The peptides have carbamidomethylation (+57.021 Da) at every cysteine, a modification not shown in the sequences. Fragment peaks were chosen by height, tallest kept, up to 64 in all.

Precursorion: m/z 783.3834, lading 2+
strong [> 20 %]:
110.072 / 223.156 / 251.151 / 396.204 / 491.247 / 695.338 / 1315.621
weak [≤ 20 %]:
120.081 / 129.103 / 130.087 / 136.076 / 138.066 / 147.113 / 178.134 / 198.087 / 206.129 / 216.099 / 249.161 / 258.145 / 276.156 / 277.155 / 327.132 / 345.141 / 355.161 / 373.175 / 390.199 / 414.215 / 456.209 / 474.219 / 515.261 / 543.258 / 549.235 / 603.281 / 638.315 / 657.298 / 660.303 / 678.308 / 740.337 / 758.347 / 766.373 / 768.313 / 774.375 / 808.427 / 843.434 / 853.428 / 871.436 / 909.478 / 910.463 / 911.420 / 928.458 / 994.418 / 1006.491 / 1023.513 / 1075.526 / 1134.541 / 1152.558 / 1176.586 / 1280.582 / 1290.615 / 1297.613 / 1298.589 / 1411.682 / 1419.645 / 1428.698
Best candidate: HLYENTLGFTNEK (prob. 99%)
Chemical formula: C70H104N18O23
Calculated mass: 1564.7522 Da
Mass error: +0.0 ppm
Explained intensity: 91%
Cleavages seen: 12 of 12
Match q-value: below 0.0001
Species: Gibberella zeae
Fragment matches: 147.113 y1; 276.156 y2; 390.199 y3; 491.247 y4; 638.315 y5; 695.338 y6; 808.427 y7; 909.478 y8; 1023.513 y9; 1152.558 y10; 1315.621 y11; 1428.698 y12; 251.151 b2; 414.215 b3; 543.258 b4; 657.298 b5; 758.347 b6; 871.436 b7; 928.458 b8; 1075.526 b9; 1290.615 b11; 1419.645 b12; 129.103 y1-H2O; 130.087 y1-NH3; 258.145 y2-H2O; 373.175 y3-NH3; 474.219 y4-NH3; 678.308 y6-NH3; 1006.491 y9-NH3; 1134.541 y10-H2O; 1297.613 y11-H2O; 1298.589 y11-NH3; 1411.682 y12-NH3; 396.204 b3-H2O; 740.337 b6-H2O; 853.428 b7-H2O; 911.420 b8-NH3; 223.156 a2; 515.261 a4; 843.434 a7; 774.375 p-H2O^2; 198.087 int(NT-H2O); 216.099 int(NT); 249.161 int(LY-CO); 277.155 int(LY); 327.132 int(ENT-H2O); 345.141 int(ENT); 110.072 Imm-H; 120.081 Imm-F; 136.076 Imm-Y

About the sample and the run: Source organism: Fusarium graminearum. Experimental condition: extract: stress granule-enriched fraction. Digestion: trypsin. These spectra were measured on Q Exactive.